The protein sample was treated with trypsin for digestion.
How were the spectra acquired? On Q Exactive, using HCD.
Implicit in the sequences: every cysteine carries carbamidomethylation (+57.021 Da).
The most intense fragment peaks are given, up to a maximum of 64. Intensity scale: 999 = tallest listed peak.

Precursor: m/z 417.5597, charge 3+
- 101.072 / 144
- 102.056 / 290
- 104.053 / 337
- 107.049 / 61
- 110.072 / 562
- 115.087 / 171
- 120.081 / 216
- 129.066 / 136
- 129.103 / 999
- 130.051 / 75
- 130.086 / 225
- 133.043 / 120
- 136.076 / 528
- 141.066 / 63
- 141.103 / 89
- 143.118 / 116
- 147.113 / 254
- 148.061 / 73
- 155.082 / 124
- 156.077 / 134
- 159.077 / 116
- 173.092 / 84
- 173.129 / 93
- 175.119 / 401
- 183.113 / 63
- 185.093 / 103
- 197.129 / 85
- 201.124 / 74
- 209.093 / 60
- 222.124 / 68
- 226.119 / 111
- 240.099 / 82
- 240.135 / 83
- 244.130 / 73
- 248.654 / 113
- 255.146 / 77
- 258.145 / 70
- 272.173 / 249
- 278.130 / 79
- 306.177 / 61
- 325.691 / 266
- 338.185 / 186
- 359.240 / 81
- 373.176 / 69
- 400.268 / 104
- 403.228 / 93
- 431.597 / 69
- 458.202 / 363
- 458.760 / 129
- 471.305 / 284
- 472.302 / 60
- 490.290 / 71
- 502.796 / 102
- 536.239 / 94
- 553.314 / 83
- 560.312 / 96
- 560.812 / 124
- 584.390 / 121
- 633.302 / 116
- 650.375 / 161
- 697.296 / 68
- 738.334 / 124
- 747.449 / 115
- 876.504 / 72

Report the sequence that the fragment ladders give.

The precursor m/z of 417.5597 at charge 3+ translates to a neutral mass of 1249.657 Da.

y series from the C-terminal end, starting value H2O + H+ (19.018):
y1 175.119: +156.101 = R
y2 272.173: +97.054 = P
y3 400.268: +128.095 = K
y4 471.305: +71.037 = A
y5 584.390: +113.085 = L/I
y6 747.449: +163.059 = Y
y7 876.504: +129.055 = E
Gap between the last y ion and the whole peptide (MH+): 374.16 = an unread stretch

These singly charged ions give only part of the sequence: <gap 374.16>EYLAKPR. L stands for leucine or isoleucine, which have the same mass.

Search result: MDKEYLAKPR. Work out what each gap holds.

MDK accounts for the 374.16 gap (calc. 374.162).
Whole peptide: calculated 1249.649 Da, measured 1249.657.

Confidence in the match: confident
Labelled peaks:
- 175.119: y_1 +R
- 272.173: y_2 +P
- 400.268: y_3 +K
- 471.305: y_4 +A
- 584.390: y_5 +L
- 747.449: y_6 +Y
- 876.504: y_7 +E
- 502.796: y_8++ +K
- 560.312: y_9++ +D
- 255.146: y_2-NH3
- 536.239: internal DKEY
- 102.056: immonium E
- 104.053: immonium M
- 136.076: immonium Y
- 560.812: y_9++ isotope